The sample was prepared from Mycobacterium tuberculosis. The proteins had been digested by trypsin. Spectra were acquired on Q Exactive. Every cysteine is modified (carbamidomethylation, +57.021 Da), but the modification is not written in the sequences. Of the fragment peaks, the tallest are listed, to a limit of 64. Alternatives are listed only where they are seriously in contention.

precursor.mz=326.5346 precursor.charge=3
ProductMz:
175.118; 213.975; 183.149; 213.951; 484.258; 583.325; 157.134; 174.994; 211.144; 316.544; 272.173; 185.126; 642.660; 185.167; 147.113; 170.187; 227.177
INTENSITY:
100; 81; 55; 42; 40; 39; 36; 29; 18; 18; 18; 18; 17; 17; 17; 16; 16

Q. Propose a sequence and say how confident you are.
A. LAPIVATHR
Confidence: 0.99
Close rivals: nothing close

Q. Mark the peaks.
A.
  175.118 y(1) +R
  484.258 y(4) +ATH
  583.325 y(5) +V
  185.126 b(2) +LA
  157.134 a(2)
  183.149 int PI-CO
  211.144 int PI

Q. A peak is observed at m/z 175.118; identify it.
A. The peak at m/z 175.118 comes from y(1), that is, the last residue (R), charge 1+.

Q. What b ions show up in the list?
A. b2.

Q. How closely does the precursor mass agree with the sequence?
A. A theoretical m/z of 326.5345 puts the error at +0.2 ppm.

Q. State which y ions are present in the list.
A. y1, y4 and y5.